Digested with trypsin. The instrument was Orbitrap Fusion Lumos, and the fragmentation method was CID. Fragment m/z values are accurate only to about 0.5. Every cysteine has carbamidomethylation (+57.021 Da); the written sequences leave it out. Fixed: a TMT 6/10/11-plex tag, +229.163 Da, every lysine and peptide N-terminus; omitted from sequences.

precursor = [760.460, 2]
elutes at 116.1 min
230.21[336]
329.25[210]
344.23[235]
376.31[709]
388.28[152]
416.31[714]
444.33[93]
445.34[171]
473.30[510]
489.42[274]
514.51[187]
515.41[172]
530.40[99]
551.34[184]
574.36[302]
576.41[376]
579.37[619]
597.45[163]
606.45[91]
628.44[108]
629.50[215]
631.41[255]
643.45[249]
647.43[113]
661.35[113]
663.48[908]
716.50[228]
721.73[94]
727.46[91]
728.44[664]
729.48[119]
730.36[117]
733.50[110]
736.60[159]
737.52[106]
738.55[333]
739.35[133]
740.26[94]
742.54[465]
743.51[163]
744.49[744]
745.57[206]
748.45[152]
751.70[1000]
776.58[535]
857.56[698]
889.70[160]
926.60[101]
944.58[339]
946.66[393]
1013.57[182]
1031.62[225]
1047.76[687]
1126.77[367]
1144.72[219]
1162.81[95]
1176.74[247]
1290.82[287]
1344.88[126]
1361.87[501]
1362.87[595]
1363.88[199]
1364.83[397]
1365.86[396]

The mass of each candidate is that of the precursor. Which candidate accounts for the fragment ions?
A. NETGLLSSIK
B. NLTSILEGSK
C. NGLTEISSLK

Option: A; peptide: NETGLLSSIK.

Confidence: near certain
Ion assignments: 751.70 (precursor-18^2), 663.48 (y4), 744.49 (b5), 376.31 (y1), 857.56 (b6), 1047.76 (y8), 776.58 (y5), 473.30 (b2), 946.66 (y7), 576.41 (y3), 944.58 (b7), 574.36 (b3), 489.42 (y2), 631.41 (b4), 1176.74 (y9), 344.23 (b1), 716.50 (a5), 1031.62 (b8), 1144.72 (b9), 745.57 (b5+i), 1013.57 (b8-18), 445.34 (a2), 889.70 (y6), 926.60 (b7-18), 727.46 (b5-17)